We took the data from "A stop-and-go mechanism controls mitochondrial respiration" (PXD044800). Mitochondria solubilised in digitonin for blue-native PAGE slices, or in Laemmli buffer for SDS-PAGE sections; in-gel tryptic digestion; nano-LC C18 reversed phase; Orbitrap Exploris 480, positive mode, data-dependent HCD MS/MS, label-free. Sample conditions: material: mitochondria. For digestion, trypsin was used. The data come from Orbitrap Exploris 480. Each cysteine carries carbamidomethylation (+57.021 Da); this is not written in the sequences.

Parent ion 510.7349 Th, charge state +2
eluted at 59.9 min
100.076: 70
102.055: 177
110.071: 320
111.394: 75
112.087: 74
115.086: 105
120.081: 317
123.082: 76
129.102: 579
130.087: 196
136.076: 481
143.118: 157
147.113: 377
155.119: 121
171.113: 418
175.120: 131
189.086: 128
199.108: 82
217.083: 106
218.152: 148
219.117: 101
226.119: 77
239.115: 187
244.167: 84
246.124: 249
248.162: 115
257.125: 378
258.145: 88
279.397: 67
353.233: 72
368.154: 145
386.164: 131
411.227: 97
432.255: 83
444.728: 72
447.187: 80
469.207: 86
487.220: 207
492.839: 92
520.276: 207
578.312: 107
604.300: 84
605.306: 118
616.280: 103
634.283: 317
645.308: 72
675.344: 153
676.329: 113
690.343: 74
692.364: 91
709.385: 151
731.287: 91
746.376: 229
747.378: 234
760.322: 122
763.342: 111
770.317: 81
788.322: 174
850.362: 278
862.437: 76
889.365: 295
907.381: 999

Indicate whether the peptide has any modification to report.
No.

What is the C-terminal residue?
Residue: threonine (T).

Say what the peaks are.
ion	m/z
y1-H2O	102.06
imm H	110.07
imm F	120.08
a2	143.12
b2	171.11
internal-SE-CO	189.09
internal-SE	217.08
y2-H2O	239.12
y2	257.13
b3	258.15
y3-H2O	368.15
y3	386.16
y4-H2O	469.21
y4	487.22
y5-H2O	616.28
y5	634.28
y7	850.36
y8-H2O	889.37
y8	907.38

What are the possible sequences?
IGSEFTEHT
Probability correct: 99%